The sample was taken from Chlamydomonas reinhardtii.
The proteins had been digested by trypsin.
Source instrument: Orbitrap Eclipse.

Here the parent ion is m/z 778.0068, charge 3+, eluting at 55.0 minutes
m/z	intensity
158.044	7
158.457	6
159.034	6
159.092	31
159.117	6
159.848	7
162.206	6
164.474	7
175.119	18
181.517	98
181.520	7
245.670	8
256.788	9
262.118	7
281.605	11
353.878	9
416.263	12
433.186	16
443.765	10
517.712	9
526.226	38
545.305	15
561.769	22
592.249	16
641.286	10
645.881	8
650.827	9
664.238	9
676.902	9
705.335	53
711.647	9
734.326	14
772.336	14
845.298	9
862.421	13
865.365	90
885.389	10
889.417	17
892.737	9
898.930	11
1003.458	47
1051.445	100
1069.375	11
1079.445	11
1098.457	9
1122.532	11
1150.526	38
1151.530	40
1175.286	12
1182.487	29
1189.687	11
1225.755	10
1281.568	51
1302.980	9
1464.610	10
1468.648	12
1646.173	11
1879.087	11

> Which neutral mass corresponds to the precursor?
Neutral mass = 3 × (m/z − 1.00728) = 2330.999 Da.

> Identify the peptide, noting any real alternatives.
VDRANGFEGGFMWC(+57.02)C(+57.02)EQLR - 0.99

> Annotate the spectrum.
159.092	W immonium
175.119	y1
262.118	int(GGF)
416.263	y3
433.186	y6^2
517.712	y7-17^2
526.226	y7^2
545.305	y4
641.286	b12^2
705.335	y5
734.326	b13^2
772.336	precursor-17^3
865.365	y6
889.417	b8
1003.458	b10
1051.445	y7
1079.445	b18^2
1122.532	a11
1150.526	b11
1151.530	b11 M+1
1182.487	y8
1281.568	b12

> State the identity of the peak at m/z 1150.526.
m/z 1150.526, ion b11, the first 11 residues (VDRANGFEGGF), charge 1+.